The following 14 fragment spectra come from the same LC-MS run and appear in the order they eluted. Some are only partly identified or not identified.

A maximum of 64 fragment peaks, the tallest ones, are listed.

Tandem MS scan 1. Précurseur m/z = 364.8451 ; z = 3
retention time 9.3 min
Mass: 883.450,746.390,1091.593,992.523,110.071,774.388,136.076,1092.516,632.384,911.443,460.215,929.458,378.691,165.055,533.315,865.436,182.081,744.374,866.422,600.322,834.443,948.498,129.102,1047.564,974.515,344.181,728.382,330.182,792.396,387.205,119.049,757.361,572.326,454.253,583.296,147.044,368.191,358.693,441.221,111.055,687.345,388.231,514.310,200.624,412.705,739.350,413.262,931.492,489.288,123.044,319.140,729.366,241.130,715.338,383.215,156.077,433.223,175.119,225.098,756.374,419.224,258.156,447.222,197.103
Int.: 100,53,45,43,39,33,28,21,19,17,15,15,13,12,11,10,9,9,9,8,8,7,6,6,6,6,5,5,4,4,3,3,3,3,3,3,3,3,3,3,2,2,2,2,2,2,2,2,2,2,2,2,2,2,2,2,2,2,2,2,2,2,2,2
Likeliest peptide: RSRAESSHY, probability 0.99
Mods: none
Peak labels: 110.071: imm. H | 136.076: imm. Y | 182.081: y(1) | 200.624: b(3)++ | 319.140: y(2) | 344.181: b(6)++ | 378.691: b(7)-H2O++ | 383.215: b(3)-NH3 | 447.222: b(8)-H2O++ | 454.253: b(4)-NH3 | 572.326: a(5) | 583.296: b(5)-NH3 | 600.322: b(5) | 746.390: a(7) | 756.374: b(7)-H2O | 757.361: b(7)-NH3 | 774.388: b(7) | 883.450: a(8) | 911.443: b(8) | 1092.516: prec

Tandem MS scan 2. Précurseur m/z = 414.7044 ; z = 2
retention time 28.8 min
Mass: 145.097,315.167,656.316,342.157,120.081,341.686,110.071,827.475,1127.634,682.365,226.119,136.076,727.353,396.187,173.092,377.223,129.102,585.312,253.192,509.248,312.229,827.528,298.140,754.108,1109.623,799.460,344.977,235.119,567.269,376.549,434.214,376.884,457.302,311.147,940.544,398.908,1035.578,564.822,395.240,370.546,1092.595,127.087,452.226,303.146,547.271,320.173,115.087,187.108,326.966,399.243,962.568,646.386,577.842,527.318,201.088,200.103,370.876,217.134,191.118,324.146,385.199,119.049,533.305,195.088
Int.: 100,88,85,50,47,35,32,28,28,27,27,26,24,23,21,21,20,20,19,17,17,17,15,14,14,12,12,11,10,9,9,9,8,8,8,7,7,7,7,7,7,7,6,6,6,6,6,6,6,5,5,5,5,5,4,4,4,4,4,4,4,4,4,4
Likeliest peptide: TAFGHPQA, probability 0.99
Mods: none
Peak labels: 110.071: imm. H | 120.081: imm. F | 145.097: a(2) | 173.092: b(2) | 195.088: int. GH | 200.103: y(2)-H2O | 201.088: y(2)-NH3 | 226.119: int. PQ | 235.119: int. HP | 298.140: y(3)-NH3 | 315.167: y(3) | 342.157: int. FGH | 434.214: y(4)-H2O | 452.226: y(4) | 509.248: y(5) | 656.316: y(6) | 727.353: y(7)

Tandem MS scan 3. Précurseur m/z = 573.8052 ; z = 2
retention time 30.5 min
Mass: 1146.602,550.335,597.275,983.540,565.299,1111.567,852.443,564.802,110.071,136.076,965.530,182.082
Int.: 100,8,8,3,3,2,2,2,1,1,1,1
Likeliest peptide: HTRSDVRLY, probability 0.90
Mods: none
Peak labels: 110.071: imm. H | 136.076: imm. Y | 182.082: y(1) | 550.335: y(4) | 564.802: prec-H2O++ | 597.275: b(5) | 852.443: b(7) | 965.530: b(8) | 1146.602: prec

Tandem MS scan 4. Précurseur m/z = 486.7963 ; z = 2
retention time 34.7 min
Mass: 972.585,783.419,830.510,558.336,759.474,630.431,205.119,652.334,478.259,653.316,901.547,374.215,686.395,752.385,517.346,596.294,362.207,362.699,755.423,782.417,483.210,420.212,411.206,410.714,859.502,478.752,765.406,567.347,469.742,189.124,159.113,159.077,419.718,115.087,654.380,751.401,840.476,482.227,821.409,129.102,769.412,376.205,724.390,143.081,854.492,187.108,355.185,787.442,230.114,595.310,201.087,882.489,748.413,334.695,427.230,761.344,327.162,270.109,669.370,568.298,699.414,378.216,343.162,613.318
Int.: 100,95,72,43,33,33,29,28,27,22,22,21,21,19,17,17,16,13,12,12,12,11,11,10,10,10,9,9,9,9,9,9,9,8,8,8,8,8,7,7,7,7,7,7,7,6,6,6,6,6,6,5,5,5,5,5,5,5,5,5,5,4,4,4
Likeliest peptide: AAAEITRKL, probability 0.99
Mods: none
Peak labels: 115.087: a(2) | 143.081: b(2) | 343.162: b(4) | 517.346: y(4) | 630.431: y(5) | 759.474: y(6) | 830.510: y(7) | 901.547: y(8) | 972.585: prec

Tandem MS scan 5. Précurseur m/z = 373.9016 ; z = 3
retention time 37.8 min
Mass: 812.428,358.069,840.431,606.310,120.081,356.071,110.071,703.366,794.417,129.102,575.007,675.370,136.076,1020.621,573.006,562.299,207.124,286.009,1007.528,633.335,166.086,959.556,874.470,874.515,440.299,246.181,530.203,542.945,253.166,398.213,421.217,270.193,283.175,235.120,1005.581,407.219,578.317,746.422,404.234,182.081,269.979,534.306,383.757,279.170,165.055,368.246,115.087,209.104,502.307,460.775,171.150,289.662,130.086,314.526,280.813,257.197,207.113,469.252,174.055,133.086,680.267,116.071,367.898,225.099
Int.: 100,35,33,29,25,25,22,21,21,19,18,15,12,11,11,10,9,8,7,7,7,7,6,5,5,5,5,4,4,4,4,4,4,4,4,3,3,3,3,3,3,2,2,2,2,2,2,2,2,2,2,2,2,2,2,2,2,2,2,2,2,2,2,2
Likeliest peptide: IRYEALKKV, probability 0.90
Mods: none
Peak labels: 136.076: imm. Y | 246.181: y(2) | 253.166: b(2)-NH3 | 270.193: b(2) | 367.898: prec-H2O+++ | 534.306: a(4) | 562.299: b(4) | 633.335: b(5) | 746.422: b(6) | 874.515: b(7)

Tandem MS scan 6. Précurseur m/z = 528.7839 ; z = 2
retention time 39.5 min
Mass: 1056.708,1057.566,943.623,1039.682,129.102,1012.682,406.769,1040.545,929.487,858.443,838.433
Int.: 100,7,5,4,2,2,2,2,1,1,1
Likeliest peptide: SRPHFVNTV, probability 0.60
Peak labels: 838.433: b(7)

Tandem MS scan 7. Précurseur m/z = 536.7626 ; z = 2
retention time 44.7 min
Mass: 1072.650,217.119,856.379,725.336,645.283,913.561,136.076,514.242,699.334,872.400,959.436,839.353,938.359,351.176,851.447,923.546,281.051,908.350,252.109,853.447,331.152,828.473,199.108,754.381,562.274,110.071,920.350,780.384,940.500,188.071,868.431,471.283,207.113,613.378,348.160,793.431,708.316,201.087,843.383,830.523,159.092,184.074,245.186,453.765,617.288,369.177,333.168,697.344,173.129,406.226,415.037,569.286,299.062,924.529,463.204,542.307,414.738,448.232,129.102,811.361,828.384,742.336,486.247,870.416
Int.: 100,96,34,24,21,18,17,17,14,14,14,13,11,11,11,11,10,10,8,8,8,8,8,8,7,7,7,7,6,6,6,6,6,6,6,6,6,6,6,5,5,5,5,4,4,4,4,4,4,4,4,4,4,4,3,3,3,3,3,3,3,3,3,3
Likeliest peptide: LSNARPDNW, probability 0.90
Mods: none
Peak labels: 159.092: imm. W | 173.129: a(2) | 369.177: b(4)-NH3 | 542.307: b(5) | 754.381: b(7) | 868.431: b(8) | 872.400: y(7) | 959.436: y(8)

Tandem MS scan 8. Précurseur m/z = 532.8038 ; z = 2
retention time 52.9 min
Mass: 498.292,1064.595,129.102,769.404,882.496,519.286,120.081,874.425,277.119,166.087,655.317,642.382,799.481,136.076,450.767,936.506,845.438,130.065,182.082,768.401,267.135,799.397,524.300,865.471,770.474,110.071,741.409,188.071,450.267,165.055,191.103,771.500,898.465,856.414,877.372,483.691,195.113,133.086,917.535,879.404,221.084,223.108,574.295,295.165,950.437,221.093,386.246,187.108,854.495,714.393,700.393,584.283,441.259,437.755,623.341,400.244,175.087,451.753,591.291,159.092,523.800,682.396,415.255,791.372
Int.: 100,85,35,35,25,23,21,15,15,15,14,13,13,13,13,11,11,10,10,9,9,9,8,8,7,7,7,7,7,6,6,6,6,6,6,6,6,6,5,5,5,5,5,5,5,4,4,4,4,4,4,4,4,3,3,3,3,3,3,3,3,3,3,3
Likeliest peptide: KALESIKEF, probability 0.99
Mods: none
Peak labels: 120.081: imm. F | 166.087: y(1) | 277.119: y(2)-H2O | 441.259: b(8)-H2O++ | 450.267: b(8)++ | 519.286: y(4)-NH3 | 523.800: prec-H2O++ | 623.341: y(5) | 642.382: b(6) | 770.474: b(7) | 865.471: y(7) | 882.496: b(8)-NH3 | 936.506: y(8) | 1064.595: prec

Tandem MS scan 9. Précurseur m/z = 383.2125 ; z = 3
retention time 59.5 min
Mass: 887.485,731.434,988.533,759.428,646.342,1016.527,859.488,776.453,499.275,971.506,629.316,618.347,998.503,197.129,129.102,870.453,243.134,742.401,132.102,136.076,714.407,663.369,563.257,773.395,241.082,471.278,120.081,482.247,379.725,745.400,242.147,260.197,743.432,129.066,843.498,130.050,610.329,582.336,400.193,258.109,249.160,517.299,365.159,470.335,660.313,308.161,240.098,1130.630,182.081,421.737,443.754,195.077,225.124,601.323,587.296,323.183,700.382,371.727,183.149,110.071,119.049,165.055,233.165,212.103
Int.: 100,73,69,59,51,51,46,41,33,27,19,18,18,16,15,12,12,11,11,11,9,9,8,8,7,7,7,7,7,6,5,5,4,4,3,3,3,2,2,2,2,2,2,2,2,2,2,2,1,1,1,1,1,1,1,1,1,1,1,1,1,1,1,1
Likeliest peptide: RRGEFIQEI, probability 0.99
Mods: none
Peak labels: 120.081: imm. F | 132.102: y(1) | 240.098: int. QE-H2O | 243.134: y(2)-H2O | 258.109: int. QE | 471.278: a(4) | 482.247: b(4)-NH3 | 499.275: b(4) | 618.347: a(5) | 629.316: b(5)-NH3 | 646.342: b(5) | 731.434: a(6) | 742.401: b(6)-NH3 | 759.428: b(6) | 859.488: a(7) | 870.453: b(7)-NH3 | 887.485: b(7) | 988.533: a(8) | 1016.527: b(8)

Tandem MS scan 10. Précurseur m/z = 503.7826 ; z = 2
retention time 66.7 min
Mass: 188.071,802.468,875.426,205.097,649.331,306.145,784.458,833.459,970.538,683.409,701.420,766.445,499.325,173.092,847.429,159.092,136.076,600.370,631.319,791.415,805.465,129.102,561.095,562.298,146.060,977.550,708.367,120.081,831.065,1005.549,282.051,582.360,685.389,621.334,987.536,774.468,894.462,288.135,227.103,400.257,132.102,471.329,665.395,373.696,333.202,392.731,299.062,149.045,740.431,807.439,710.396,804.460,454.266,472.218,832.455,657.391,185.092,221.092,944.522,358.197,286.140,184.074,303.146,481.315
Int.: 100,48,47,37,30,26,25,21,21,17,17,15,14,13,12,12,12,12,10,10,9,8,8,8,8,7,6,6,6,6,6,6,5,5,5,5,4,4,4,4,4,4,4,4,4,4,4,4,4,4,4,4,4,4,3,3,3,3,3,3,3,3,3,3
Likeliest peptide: KTGLVTTTW, probability 0.99
Mods: none
Peak labels: 159.092: imm. W | 205.097: y(1) | 288.135: y(2)-H2O | 306.145: y(2) | 392.731: b(8)-H2O++ | 400.257: b(4) | 471.329: a(5) | 481.315: b(5)-H2O | 499.325: b(5) | 582.360: b(6)-H2O | 600.370: b(6) | 683.409: b(7)-H2O | 701.420: b(7) | 774.468: a(8) | 784.458: b(8)-H2O | 802.468: b(8)

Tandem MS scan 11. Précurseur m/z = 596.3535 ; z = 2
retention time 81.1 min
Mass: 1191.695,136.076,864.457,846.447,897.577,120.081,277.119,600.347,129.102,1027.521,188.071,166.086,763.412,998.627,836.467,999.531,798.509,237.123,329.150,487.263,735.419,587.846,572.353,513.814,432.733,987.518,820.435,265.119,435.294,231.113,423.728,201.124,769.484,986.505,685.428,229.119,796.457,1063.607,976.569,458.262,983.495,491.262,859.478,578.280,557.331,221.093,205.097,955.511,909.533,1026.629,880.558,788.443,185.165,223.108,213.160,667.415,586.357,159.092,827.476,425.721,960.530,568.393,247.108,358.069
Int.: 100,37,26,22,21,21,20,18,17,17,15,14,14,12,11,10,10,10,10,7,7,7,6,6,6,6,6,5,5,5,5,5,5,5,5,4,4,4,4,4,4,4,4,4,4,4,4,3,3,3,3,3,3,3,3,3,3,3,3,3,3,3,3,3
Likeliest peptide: KSLEKVLVEF, probability 0.99
Mods: none
Peak labels: 120.081: imm. F | 166.086: y(1) | 277.119: y(2)-H2O | 458.262: b(4) | 513.814: b(9)++ | 586.357: b(5) | 587.846: prec-NH3++ | 667.415: b(6)-H2O | 685.428: b(6) | 798.509: b(7) | 880.558: b(8)-NH3 | 897.577: b(8) | 976.569: y(8) | 998.627: a(9) | 1026.629: b(9) | 1063.607: y(9) | 1191.695: prec

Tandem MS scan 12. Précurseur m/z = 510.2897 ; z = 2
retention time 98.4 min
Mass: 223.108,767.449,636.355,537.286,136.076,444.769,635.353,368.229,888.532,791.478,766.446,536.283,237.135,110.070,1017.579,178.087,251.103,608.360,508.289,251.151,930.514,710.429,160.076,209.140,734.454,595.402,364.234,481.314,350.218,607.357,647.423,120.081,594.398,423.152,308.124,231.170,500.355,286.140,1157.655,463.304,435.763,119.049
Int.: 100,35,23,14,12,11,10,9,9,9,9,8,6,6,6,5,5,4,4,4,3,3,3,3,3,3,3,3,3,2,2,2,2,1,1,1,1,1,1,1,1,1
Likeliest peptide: MPGSFLIRV, probability 0.90
Mods: none
Peak labels: 120.081: imm. F | 435.763: y(8)-H2O++ | 444.769: y(8)++ | 500.355: y(4) | 647.423: y(5) | 734.454: y(6) | 791.478: y(7) | 888.532: y(8)
Looks chimeric with: SYGDILHVI, 2+, precursor 508.78. Ions: 231.170: y(2) | 251.103: b(2) | 308.124: b(3) | 368.229: y(3) | 423.152: b(4) | 481.314: y(4) | 594.398: y(5) | 766.446: y(7)

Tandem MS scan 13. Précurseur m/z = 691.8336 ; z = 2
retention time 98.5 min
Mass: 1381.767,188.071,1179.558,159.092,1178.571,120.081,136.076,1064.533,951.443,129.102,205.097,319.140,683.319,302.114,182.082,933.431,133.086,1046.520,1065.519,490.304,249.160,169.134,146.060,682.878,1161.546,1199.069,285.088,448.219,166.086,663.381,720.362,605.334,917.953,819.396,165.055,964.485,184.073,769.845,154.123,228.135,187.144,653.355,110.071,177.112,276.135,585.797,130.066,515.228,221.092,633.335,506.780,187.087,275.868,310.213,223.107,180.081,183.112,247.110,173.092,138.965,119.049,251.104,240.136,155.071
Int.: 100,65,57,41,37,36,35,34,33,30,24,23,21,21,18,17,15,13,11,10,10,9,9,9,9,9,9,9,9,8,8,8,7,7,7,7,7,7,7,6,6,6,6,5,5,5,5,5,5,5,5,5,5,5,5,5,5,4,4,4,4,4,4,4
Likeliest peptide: KTFLDDSGSLNW, probability 0.99
Mods: none
Peak labels: 120.081: imm. F | 159.092: imm. W | 187.087: y(1)-H2O | 205.097: y(1) | 302.114: y(2)-NH3 | 319.140: y(2) | 490.304: b(4) | 605.334: b(5) | 683.319: prec-NH3++ | 720.362: b(6) | 933.431: b(9)-H2O | 951.443: b(9) | 1046.520: b(10)-H2O | 1064.533: b(10) | 1161.546: b(11)-NH3 | 1178.571: b(11)

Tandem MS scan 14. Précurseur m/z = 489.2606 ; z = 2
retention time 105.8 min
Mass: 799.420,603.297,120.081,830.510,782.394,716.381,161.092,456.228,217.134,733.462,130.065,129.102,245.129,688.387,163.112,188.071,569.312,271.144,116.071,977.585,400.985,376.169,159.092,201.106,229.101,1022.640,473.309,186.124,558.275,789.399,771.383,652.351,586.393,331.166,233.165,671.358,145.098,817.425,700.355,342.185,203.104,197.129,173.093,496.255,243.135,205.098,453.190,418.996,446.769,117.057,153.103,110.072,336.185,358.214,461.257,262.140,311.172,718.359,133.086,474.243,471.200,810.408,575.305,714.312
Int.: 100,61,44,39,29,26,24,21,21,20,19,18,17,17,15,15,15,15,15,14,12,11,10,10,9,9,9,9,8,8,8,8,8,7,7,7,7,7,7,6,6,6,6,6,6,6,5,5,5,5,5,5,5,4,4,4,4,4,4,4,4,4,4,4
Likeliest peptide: FPMLNITAA, probability 0.99
Mods: none
Peak labels: 120.081: imm. F | 161.092: y(2) | 217.134: a(2) | 245.129: b(2) | 262.140: y(3) | 342.185: int. PML | 376.169: b(3) | 456.228: int. PMLN | 569.312: int. PMLNI | 575.305: a(5) | 603.297: b(5) | 688.387: a(6) | 716.381: b(6) | 799.420: b(7)-H2O | 817.425: b(7)
Looks chimeric with: FPFIGLGKV, 2+, precursor 489.30. Ions: 473.309: y(5) | 586.393: y(6) | 733.462: y(7) | 830.510: y(8)

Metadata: The sample was taken from Homo sapiens. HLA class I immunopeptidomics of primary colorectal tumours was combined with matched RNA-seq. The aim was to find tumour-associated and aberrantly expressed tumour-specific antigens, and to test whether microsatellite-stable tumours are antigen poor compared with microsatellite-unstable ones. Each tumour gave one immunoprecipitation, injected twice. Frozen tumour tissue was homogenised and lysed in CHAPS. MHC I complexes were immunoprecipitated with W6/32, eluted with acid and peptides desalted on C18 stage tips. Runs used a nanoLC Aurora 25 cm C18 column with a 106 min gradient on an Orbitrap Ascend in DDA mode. Recorded for this sample: material: primary tumor tissue (colon); clinical group: colorectal adenocarcinoma; extract: HLA class I peptides (W6/32 immunoprecipitation). The peptides went into the measurement without being digested by a protease. Instrument used: Orbitrap Ascend.